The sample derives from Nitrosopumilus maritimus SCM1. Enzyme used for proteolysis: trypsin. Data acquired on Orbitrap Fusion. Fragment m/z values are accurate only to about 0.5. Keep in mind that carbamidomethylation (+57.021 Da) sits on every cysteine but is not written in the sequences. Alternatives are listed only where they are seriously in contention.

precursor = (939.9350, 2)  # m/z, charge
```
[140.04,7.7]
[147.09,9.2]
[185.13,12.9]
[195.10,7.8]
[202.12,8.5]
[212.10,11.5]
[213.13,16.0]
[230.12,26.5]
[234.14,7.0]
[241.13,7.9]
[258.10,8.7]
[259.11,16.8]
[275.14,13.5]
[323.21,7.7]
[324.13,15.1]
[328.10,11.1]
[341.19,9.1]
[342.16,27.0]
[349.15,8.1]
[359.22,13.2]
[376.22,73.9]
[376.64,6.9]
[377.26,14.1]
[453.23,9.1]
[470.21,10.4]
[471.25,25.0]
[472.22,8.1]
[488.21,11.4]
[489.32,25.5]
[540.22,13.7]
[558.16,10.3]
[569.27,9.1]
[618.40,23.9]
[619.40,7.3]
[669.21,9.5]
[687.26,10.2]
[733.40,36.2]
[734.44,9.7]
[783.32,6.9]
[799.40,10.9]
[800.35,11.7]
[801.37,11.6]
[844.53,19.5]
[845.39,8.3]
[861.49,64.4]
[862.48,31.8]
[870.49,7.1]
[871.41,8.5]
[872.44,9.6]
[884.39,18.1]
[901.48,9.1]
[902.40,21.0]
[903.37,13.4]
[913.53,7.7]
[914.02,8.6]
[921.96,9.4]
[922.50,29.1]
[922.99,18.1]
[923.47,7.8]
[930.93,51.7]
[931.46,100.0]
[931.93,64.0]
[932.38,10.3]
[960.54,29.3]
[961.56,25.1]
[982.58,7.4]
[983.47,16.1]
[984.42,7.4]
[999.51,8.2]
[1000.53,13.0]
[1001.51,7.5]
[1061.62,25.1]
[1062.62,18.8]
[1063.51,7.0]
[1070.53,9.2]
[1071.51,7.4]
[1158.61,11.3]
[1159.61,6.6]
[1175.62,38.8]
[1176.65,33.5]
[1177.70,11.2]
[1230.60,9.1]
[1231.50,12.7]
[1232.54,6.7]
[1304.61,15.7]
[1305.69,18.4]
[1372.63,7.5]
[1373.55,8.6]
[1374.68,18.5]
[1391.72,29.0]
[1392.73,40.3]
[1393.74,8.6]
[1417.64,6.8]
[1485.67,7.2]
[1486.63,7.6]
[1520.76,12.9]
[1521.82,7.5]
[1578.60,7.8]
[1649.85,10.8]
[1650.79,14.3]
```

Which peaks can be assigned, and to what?
* 147.09 = y1
* 202.12 = a2
* 212.10 = b2-H2O
* 213.13 = b2-NH3
* 230.12 = b2
* 275.14 = y2
* 341.19 = b3-H2O
* 342.16 = b3-NH3
* 359.22 = b3
* 376.22 = y3
* 470.21 = b4-H2O
* 471.25 = b4-NH3
* 472.22 = b4-NH3 iso1
* 488.21 = b4
* 489.32 = y4
* 558.16 = b5-NH3
* 618.40 = y5
* 619.40 = y5 iso1
* 687.26 = b6-NH3
* 733.40 = y6
* 734.44 = y6 iso1
* 800.35 = b7-H2O
* 861.49 = y7
* 862.48 = y7 iso1
* 901.48 = b8-H2O
* 902.40 = b8-NH3
* 903.37 = b8-NH3 iso1
* 930.93 = precursor-H2O++
* 960.54 = y8
* 1000.53 = b9-H2O
* 1061.62 = y9
* 1062.62 = y9 iso1
* 1158.61 = y10-NH3
* 1159.61 = y10-NH3 iso1
* 1175.62 = y10
* 1176.65 = y10 iso1
* 1304.61 = y11
* 1372.63 = b12-H2O
* 1373.55 = b12-NH3
* 1374.68 = y12-NH3
* 1391.72 = y12
* 1485.67 = b13-H2O
* 1486.63 = b13-NH3
* 1520.76 = y13
* 1521.82 = y13 iso1
* 1649.85 = y14

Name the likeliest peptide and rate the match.
QTEESENTVQDEITQK
How sure: high, 99%

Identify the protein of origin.
Uncharacterized protein (Nmar_1328, A9A2I5), residues 94 to 109.

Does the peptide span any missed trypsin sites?
Missed sites: 0.